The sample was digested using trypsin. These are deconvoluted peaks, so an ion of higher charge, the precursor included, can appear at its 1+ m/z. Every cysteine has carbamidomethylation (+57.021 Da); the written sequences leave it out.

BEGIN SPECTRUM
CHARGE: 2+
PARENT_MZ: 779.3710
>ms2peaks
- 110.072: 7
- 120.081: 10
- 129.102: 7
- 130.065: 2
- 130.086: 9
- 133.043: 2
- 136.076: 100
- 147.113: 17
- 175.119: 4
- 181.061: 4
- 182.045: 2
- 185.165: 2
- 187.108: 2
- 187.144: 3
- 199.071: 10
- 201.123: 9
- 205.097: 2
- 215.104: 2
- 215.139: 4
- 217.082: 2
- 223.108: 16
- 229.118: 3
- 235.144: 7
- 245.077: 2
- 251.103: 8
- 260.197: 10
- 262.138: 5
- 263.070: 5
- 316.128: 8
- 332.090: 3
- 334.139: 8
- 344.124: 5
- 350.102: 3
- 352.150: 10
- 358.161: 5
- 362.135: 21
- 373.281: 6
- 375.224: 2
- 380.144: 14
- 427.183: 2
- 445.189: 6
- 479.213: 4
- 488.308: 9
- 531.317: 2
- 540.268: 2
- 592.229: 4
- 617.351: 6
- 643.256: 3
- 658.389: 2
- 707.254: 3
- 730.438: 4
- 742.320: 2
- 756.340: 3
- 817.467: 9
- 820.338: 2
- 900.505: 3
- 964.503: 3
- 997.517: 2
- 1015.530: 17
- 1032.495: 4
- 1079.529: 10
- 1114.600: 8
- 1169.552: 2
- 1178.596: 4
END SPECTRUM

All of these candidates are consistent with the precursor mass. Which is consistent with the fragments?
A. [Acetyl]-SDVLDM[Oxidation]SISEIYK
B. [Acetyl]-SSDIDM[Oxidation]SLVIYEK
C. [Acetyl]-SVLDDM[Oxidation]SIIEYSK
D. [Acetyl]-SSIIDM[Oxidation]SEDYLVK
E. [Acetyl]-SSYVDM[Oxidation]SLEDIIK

Candidate E.

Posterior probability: 99%
Identified fragments:
| m/z | ion |
|---|---|
| 147.11 | y1 |
| 260.20 | y2 |
| 373.28 | y3 |
| 488.31 | y4 |
| 617.35 | y5 |
| 730.44 | y6 |
| 817.47 | y7 |
| 964.50 | y8 |
| 1079.53 | y9 |
| 540.27 | y9++ |
| 1178.60 | y10 |
| 217.08 | b2 |
| 380.14 | b3 |
| 479.21 | b4 |
| 129.10 | y1-H2O |
| 130.09 | y1-NH3 |
| 900.51 | y8-CH4SO |
| 1015.53 | y9-CH4SO |
| 1114.60 | y10-CH4SO |
| 199.07 | b2-H2O |
| 362.14 | b3-H2O |
| 352.15 | a3 |
| 187.11 | internal VD-CO |
| 201.12 | internal SL |
| 215.10 | internal VD |
| 223.11 | internal SY-CO |
| 229.12 | internal DI |
| 245.08 | internal ED |
| 251.10 | internal SY |
| 263.07 | internal DM[Oxidation] |
| 332.09 | internal DM[Oxidation]S-H2O |
| 350.10 | internal DM[Oxidation]S |
| 358.16 | internal LED |
| 136.08 | imm Y |